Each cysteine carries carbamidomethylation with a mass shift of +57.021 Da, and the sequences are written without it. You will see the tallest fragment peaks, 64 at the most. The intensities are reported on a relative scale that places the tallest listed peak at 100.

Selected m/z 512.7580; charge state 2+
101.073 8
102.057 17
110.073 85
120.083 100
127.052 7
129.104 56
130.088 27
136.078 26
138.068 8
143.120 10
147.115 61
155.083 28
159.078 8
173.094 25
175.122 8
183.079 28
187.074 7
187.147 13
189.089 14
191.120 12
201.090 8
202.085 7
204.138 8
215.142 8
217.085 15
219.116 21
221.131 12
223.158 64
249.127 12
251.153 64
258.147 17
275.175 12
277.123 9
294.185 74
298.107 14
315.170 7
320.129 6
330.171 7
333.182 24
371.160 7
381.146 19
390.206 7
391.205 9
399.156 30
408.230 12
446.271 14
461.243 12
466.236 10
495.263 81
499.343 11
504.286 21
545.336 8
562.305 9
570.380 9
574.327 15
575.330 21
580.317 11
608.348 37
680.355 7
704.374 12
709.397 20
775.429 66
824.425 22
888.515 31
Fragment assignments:
147.115: y1
294.185: y2
408.230: y3
495.263: y4
608.348: y5
709.397: y6
824.425: y7
201.090: b2
129.104: y1-H2O
130.088: y1-NH3
391.205: y3-NH3
183.079: b2-H2O
298.107: b3-H2O
399.156: b4-H2O
102.057: a1
173.094: a2
315.170: LSN internal
330.171: DTL internal
120.083: imm F
Peptide: EADTLSNFK
ID confidence: 0.99
Could also be: none
Mods: none; Elemental formula: C44H69N11O17; Calculated mass: 1023.4873 Da; Precursor error: +13.8 ppm; Bond coverage: 7 of 8; Order taken from the database: E1-A2
Apparently also in the isolation window: HLTEVLGEK, 2+, precursor 513.29. Ions: b2 251.153, y3 333.182, y5 545.336, b5 580.317, y7 775.429, y8 888.515

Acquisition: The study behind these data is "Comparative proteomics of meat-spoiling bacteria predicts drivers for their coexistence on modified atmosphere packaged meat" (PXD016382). The sample: material: bacterial cells; medium: meat simulation medium; time: exponential growth phase. For digestion, trypsin was used. Tandem mass spectra were obtained on Q Exactive HF-X by means of HCD fragmentation.